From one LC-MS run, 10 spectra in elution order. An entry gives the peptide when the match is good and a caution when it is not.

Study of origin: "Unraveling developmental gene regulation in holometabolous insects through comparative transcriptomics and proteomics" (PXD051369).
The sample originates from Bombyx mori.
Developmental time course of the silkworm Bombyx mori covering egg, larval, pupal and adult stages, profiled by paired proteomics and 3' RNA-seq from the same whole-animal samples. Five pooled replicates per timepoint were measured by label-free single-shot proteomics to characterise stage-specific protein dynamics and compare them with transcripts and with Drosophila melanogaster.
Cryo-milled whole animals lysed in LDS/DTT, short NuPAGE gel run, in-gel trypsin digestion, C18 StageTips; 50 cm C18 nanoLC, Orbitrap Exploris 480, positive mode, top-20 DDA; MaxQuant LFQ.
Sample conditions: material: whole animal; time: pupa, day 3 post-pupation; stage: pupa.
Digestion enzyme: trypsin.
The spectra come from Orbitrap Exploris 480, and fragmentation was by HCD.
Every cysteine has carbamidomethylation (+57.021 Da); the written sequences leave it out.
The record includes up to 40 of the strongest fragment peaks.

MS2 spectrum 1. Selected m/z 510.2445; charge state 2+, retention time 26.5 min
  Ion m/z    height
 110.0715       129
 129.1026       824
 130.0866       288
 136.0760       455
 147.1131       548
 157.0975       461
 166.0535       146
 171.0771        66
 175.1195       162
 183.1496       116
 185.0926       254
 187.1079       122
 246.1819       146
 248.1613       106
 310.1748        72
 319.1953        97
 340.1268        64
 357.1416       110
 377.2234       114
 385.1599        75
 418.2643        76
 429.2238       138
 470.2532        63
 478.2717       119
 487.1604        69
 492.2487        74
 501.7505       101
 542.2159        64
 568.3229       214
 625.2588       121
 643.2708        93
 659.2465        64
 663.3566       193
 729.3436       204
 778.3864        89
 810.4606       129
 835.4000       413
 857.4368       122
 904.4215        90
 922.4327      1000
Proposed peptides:
  PSGDGQTMVK - 99%
Theoretical neutral mass: 1018.4753 Da; Cleavage: one end was not made by the enzyme; Order taken from the database: G5-Q6
Identified fragments:
147.1131 → y1+ +K
246.1819 → y2+ +V
377.2234 → y3+ +M
478.2717 → y4+ +T
663.3566 → y6+ +GQ
778.3864 → y7+ +D
835.4000 → y8+ +G
922.4327 → y9+ +S
185.0926 → b2+ +PS
357.1416 → b4+ +GD
643.2708 → b7+ +GQT
129.1026 → y1-H2O+
130.0866 → y1-NH3+
904.4215 → y9-H2O+
625.2588 → b7-H2O+
157.0975 → a2+

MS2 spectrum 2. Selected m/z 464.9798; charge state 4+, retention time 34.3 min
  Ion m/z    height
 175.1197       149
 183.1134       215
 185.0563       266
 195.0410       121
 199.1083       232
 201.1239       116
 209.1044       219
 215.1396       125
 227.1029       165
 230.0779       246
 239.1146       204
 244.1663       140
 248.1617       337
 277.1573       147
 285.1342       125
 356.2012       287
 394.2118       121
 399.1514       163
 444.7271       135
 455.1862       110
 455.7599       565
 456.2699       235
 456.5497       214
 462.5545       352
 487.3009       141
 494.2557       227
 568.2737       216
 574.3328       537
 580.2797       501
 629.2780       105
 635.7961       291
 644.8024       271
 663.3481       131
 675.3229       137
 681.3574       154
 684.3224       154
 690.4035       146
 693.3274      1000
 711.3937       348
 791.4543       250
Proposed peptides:
  DNLKPEGDFEHSSRPK isolated at M+1 - 99%
Theoretical neutral mass: 1854.8860 Da; Order taken from the database: D1-N2, L3-K4, G7-D8, F9-E10, S13-R14, P15-K16
Identified fragments:
244.1663 → y2+ +PK
487.3009 → y4+ +SR
574.3328 → y5+ +S
711.3937 → y6+ +H
356.2012 → y6++
494.2557 → y8++ +FE
580.2797 → y10++ +GD
644.8024 → y11++ +E
693.3274 → y12++ +P
462.5545 → y12+++
230.0779 → b2+ +DN
635.7961 → y11-H2O++
684.3224 → y12-H2O++
199.1083 → internal PE-CO
227.1029 → internal PE
399.1514 → internal PEGD

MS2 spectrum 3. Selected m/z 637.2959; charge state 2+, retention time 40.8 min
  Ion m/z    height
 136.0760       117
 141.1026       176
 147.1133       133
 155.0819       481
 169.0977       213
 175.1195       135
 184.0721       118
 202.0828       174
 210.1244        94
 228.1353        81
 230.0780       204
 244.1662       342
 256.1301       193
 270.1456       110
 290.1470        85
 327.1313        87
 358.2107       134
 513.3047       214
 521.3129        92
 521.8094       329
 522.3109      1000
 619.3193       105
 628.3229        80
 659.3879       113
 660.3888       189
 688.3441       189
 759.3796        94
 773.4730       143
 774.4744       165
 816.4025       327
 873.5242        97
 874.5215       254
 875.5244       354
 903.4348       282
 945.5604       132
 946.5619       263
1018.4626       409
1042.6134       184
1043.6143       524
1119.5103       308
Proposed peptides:
  GPTN[Deamidated]SGAGSWNPK - 99%
Theoretical neutral mass: 1272.5735 Da; Protein match: Hemocytin (P98092); Protein positions: 980-992; Order taken from the database: G1-P2, G8-W10
Identified fragments:
147.1133 → y1+ +K
244.1662 → y2+ +P
358.2107 → y3+ +N
688.3441 → y6+ +GSW
759.3796 → y7+ +A
816.4025 → y8+ +G
903.4348 → y9+ +S
1018.4626 → y10+ +N[Deamidated]
1119.5103 → y11+ +T
155.0819 → b2+ +GP
256.1301 → b3+ +T
228.1353 → a3+

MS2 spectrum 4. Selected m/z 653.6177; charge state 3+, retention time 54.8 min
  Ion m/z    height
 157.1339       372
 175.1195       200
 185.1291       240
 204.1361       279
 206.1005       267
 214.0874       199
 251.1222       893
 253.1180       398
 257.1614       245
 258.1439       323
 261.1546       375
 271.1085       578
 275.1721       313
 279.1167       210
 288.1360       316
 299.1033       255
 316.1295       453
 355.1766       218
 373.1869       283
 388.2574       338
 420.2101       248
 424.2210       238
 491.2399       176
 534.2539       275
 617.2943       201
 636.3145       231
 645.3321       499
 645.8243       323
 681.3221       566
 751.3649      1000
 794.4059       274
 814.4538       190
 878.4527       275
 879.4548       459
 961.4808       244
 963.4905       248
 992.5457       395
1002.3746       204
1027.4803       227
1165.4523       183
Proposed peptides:
  IATCHCDSGYLFNSEGK - 90%
Theoretical neutral mass: 1957.8298 Da; Protein match: TIL domain-containing protein (A0A8R1WIC0); Protein positions: 126-142; Cleavage: one end was not made by the enzyme; Order taken from the database: I1-A2, T3-G9, S14-E15, G16-K17
Identified fragments:
204.1361 → y2+ +GK
420.2101 → y4+ +SE
534.2539 → y5+ +N
681.3221 → y6+ +F
794.4059 → y7+ +L
185.1291 → b2+ +IA
1002.3746 → b9+
1165.4523 → b10+ +Y
157.1339 → a2+

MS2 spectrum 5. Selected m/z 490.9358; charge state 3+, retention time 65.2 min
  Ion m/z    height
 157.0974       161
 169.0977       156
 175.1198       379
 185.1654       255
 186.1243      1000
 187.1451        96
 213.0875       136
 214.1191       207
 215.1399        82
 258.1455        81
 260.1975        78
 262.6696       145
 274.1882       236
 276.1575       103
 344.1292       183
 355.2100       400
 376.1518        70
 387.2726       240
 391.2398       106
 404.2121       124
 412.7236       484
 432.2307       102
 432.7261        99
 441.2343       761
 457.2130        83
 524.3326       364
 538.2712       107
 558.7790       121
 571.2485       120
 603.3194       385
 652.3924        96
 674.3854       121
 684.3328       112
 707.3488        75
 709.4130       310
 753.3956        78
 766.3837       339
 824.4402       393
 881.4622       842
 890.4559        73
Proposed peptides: unassigned

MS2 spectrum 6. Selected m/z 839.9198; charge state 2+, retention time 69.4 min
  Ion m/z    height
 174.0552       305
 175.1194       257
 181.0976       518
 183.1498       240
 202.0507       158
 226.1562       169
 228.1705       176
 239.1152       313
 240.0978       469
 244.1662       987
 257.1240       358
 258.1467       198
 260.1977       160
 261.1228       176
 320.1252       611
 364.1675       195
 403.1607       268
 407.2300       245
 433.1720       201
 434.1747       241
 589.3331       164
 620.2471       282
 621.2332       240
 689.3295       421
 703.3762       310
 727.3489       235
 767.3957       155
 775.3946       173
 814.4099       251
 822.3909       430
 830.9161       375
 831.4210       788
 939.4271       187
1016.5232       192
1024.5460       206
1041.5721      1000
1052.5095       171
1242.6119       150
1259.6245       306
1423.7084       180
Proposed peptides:
  ERPNYELLNECLK isolated at M+1 - 35%
  TRQRGQQGYIDSNR - 20%
Identified fragments (first sequence):
260.1977 → y2+ +LK
830.9161 → precursor-NH3++
831.4210 → precursor-NH3++ iso1

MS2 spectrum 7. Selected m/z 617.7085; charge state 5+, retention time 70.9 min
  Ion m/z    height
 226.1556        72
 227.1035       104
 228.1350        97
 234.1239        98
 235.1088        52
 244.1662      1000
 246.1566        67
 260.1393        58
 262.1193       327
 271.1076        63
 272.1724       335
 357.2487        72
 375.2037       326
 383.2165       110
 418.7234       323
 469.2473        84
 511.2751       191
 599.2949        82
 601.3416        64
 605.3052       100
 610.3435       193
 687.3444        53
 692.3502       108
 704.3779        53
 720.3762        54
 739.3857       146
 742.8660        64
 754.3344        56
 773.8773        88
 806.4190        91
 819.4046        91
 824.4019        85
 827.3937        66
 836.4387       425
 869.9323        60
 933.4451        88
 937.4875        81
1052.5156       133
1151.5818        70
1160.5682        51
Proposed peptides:
  WTGPQAHIQLTHDGQYVVDTPEVQHAR isolated at M+1 - 85%
Theoretical neutral mass: 3082.5009 Da; Protein match: Putative cuticle protein (BmorCPH30, C0H6I7); Protein positions: 154-180; Order taken from the database: W1-V17, A26-R27
Identified fragments:
246.1566 → y2+ +AR
383.2165 → y3+ +H
511.2751 → y4+ +Q
610.3435 → y5+ +V
739.3857 → y6+ +E
836.4387 → y7+ +P
418.7234 → y7++
937.4875 → y8+ +T
469.2473 → y8++
1052.5156 → y9+ +D
1151.5818 → y10+ +V
827.3937 → b15-NH3++
260.1393 → a2+

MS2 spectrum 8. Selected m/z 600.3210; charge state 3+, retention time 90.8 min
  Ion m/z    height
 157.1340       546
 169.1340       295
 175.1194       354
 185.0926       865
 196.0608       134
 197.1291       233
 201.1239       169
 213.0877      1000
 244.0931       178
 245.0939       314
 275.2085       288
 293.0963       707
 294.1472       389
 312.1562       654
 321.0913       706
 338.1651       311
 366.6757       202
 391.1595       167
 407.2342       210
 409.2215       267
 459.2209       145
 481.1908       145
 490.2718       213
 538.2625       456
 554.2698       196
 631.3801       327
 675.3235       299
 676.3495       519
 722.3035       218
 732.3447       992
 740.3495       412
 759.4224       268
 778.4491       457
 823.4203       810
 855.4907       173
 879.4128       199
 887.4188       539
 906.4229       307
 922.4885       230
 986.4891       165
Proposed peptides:
  ALKESFDDLFNEIKK isolated at M+2 - 70%
Identified fragments:
275.2085 → y2+ +KK
631.3801 → y5+ +NEI
778.4491 → y6+ +F
906.4229 → b8+
157.1340 → a2+

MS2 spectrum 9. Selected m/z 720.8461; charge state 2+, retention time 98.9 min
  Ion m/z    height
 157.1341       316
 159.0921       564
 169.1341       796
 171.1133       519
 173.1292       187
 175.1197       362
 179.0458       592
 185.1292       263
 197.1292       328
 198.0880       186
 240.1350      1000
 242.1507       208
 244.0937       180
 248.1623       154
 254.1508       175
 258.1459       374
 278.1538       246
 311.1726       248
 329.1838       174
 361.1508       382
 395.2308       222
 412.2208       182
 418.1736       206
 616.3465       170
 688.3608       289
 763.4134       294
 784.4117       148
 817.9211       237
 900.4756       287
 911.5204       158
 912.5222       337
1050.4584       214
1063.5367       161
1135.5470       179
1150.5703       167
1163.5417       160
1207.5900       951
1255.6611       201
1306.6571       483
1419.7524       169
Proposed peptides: none found

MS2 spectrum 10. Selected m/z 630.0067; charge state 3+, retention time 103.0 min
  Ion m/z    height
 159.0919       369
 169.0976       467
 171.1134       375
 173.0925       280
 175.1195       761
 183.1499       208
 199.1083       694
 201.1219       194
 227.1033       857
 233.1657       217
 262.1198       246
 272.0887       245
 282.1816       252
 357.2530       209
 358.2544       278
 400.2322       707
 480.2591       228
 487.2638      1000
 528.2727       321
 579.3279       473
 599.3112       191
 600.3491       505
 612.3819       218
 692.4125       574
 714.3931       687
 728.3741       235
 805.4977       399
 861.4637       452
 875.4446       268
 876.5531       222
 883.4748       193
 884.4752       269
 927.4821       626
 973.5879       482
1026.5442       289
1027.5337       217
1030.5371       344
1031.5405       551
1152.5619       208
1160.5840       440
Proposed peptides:
  AAEKGLLEDVFNLSPAGR isolated at M+1 - 90%
Theoretical neutral mass: 1885.9898 Da; Order taken from the database: A1-D9, P15-G17
Identified fragments:
175.1195 → y1+ +R
400.2322 → y4+ +PAG
487.2638 → y5+ +S
600.3491 → y6+ +L
714.3931 → y7+ +N
861.4637 → y8+ +F
927.4821 → b9+
1026.5442 → b10+ +V